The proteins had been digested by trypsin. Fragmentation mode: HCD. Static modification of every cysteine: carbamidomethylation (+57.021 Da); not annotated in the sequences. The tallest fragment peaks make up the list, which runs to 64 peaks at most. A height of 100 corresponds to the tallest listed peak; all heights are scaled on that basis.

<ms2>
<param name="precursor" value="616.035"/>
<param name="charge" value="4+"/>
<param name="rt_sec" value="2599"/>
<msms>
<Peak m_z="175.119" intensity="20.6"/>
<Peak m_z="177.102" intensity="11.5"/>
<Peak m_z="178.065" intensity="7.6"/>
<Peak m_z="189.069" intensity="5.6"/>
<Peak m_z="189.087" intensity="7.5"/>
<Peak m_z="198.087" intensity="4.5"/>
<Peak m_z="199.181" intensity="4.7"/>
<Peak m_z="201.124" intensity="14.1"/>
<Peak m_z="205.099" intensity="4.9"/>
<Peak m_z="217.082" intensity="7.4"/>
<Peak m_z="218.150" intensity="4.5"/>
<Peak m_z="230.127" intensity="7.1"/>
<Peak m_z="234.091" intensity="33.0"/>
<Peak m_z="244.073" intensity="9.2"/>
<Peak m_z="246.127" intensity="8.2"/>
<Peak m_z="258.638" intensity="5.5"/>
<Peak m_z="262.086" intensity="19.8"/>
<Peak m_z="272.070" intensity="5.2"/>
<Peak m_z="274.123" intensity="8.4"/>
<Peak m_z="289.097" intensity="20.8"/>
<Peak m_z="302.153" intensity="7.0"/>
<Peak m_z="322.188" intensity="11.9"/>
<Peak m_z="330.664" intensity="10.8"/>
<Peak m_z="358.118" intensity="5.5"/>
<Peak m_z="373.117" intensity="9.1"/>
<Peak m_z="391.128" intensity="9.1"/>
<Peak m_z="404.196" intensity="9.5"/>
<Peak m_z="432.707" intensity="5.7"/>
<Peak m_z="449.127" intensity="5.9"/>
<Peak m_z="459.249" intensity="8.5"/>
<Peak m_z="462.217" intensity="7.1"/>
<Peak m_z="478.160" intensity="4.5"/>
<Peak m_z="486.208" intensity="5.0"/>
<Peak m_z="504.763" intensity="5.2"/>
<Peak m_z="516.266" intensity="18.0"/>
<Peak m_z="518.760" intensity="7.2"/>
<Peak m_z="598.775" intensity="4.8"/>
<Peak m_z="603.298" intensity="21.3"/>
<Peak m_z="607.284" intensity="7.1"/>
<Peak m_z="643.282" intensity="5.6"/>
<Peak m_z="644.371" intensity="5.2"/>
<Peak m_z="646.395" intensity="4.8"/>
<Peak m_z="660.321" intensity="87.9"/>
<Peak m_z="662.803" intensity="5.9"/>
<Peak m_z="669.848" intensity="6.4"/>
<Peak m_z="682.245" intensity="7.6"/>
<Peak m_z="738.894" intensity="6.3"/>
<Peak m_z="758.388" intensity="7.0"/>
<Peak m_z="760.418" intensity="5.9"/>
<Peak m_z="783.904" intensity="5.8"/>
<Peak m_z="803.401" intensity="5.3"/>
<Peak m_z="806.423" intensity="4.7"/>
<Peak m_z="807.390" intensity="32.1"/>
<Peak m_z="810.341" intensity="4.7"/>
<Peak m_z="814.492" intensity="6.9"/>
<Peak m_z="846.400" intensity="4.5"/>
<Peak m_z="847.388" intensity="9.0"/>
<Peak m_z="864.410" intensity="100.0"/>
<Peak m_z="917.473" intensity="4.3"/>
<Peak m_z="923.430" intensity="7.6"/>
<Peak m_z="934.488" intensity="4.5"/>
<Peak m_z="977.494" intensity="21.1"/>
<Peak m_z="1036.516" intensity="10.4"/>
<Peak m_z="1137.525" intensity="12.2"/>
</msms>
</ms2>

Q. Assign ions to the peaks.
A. 175.119 y1 +R, 322.188 y2 +F, 459.249 y3 +H, 230.127 y3²⁺, 516.266 y4 +G, 258.638 y4²⁺, 603.298 y5 +S, 302.153 y5²⁺, 660.321 y6 +G, 330.664 y6²⁺, 807.390 y7 +F, 404.196 y7²⁺, 864.410 y8 +G, 432.707 y8²⁺, 977.494 y9 +L, 1137.525 y10 +C, 262.086 b2 +(carb)-MS, 391.128 b3 +E, 478.160 b4 +S, 682.245 b6 +GF, 810.341 b7 +K, 923.430 b8 +L, 462.217 b8²⁺, 1036.516 b9 +L, 518.760 b9²⁺, 598.775 b10²⁺ +C, 662.803 b11²⁺ +Q, 846.400 y8-H2O, 847.388 y8-NH3, 244.073 b2-H2O, 373.117 b3-H2O, 234.091 a2, 177.102 internal GF-CO, 189.087 internal SE-CO, 205.099 internal GF, 217.082 internal SE, 246.127 internal LC-CO, 274.123 internal LC, 289.097 internal CQ, 449.127 internal CQC

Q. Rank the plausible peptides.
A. (carb)-MSESGFKLLCQCLGFGSGHFR
Chance of being right: 99%

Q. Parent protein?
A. Fibronectin (FN1, P02751), residues 2315 to 2335.

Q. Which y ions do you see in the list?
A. y1, y2, y3, y4, y5, y6, y7, y8, y9 and y10.

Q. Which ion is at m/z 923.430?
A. The ion observed at m/z 923.430 is b8. It represents the first 8 residues (MSESGFKL), charge 1+.